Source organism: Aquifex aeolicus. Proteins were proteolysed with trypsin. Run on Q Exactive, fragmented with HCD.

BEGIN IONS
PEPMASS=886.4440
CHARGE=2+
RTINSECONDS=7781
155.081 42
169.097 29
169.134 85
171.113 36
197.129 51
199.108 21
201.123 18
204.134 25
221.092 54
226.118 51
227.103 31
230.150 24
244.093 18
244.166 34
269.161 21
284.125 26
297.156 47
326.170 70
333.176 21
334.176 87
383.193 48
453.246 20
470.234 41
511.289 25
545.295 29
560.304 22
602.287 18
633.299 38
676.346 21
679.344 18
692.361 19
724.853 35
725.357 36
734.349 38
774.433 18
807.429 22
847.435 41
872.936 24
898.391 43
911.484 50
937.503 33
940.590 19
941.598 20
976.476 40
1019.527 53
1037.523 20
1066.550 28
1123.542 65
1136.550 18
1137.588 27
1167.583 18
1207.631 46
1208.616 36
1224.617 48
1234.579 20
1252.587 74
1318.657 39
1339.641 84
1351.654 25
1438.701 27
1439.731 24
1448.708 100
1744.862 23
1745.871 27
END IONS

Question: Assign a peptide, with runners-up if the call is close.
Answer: YGLVDGTEYTLEQVGK (99%)

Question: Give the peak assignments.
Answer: 204.134 [y2], 560.304 [y5], 774.433 [y7], 937.503 [y8], 1066.550 [y9], 1167.583 [y10], 1224.617 [y11], 1339.641 [y12], 1438.701 [y13], 221.092 [b2], 334.176 [b3]

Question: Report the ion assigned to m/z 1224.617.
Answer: The ion at m/z 1224.617 is y11, corresponding to the last 11 residues (GTEYTLEQVGK), charge 1+.

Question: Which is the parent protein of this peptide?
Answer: RNA polymerase sigma factor SigA (rpoD, O67464), residues 526 to 541.

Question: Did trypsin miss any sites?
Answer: None were missed.